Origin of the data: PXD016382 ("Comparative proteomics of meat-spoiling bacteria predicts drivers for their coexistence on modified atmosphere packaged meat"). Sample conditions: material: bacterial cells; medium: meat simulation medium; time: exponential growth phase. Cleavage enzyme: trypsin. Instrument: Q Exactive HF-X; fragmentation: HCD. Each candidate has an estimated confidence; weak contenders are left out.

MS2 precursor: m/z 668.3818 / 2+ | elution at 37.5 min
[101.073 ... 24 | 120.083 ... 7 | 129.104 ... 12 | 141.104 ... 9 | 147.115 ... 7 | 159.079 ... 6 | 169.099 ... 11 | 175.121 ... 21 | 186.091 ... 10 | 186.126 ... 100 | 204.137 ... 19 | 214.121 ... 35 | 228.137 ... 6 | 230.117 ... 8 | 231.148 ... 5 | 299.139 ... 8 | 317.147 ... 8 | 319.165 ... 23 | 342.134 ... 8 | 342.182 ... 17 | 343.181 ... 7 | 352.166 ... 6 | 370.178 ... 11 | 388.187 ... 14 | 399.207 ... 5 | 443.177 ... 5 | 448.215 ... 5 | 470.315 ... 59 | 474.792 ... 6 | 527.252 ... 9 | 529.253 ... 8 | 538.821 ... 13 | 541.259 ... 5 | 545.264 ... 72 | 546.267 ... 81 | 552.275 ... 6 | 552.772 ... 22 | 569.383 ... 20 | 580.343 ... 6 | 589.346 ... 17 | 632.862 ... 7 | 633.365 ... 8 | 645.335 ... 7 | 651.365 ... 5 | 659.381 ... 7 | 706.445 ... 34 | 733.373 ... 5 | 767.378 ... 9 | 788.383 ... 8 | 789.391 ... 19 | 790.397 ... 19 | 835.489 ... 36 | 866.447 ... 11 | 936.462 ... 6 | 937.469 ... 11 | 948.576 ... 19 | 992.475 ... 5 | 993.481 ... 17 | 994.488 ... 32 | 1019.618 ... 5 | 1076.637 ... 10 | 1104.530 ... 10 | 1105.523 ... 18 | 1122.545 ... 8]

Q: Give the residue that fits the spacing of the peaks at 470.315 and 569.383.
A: It works out to 99.068, which fits valine (V) (residue mass 99.068).

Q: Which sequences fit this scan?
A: ASTGAIEHVPVVR
Assignment confidence: 99%

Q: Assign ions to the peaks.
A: 159.079 (b_2) | 175.121 (y_1) | 230.117 (int TGA) | 299.139 (b_4-H2O) | 317.147 (b_4) | 370.178 (b_5-H2O) | 388.187 (b_5) | 470.315 (y_4) | 474.792 (y_8 2+) | 538.821 (y_10 2+) | 569.383 (y_5) | 580.343 (y_11-H2O 2+) | 589.346 (y_11 2+) | 632.862 (y_12 2+) | 633.365 (y_12 2+ isotope) | 659.381 (p-H2O 2+) | 706.445 (y_6) | 767.378 (b_8) | 835.489 (y_7) | 866.447 (b_9) | 948.576 (y_8) | 1019.618 (y_9) | 1076.637 (y_10)